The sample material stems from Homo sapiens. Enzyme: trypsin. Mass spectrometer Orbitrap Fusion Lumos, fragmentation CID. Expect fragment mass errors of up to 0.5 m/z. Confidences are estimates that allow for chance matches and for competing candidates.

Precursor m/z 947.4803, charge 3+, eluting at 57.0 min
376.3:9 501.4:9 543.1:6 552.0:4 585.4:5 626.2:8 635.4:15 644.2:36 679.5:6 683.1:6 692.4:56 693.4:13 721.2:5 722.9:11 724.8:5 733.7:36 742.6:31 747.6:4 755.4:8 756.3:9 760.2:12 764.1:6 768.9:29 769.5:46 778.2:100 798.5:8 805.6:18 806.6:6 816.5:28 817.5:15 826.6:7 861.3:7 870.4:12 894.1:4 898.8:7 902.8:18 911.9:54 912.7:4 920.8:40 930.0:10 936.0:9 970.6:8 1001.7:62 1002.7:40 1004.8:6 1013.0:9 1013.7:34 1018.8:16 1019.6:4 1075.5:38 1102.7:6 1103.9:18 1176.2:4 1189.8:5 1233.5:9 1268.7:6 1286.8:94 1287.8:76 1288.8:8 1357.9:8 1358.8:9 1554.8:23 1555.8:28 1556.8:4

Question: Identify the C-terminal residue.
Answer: Lysine, i.e. K.

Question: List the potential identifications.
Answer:
  (+229.16)-SHMSGSPGPGGSNTAPSTPVIGGSDK(+229.16): confident, 99%

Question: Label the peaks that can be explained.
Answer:
* 376.3 = y(1) +K(+229.16)
* 635.4 = y(4) +GSD
* 692.4 = y(5) +G
* 805.6 = y(6) +I
* 1001.7 = y(8) +PV
* 501.4 = y(8)²⁺
* 1102.7 = y(9) +T
* 552.0 = y(9)²⁺
* 1189.8 = y(10) +S
* 1286.8 = y(11) +P
* 644.2 = y(11)²⁺
* 1357.9 = y(12) +A
* 679.5 = y(12)²⁺
* 936.0 = y(18)²⁺
* 1013.0 = y(20)²⁺ +PG
* 585.4 = b(3) +(+229.16)-SHM
* 816.5 = b(6) +SGS
* 970.6 = b(8) +PG
* 742.6 = b(14)²⁺
* 1554.8 = b(15) +A
* 778.2 = b(15)²⁺
* 826.6 = b(16)²⁺ +P
* 870.4 = b(17)²⁺ +S
* 920.8 = b(18)²⁺ +T
* 1018.8 = b(20)²⁺ +PV
* 1075.5 = b(21)²⁺ +I
* 1103.9 = b(22)²⁺ +G
* 1233.5 = b(25)²⁺ +GSD
* 721.2 = y(13)-H2O²⁺
* 798.5 = b(6)-H2O
* 733.7 = b(14)-H2O²⁺
* 768.9 = b(15)-H2O²⁺
* 693.4 = y(5) iso1
* 806.6 = y(6) iso1
* 817.5 = b(6) iso1
* 1002.7 = y(8) iso1
* 1287.8 = y(11) iso1
* 1358.8 = y(12) iso1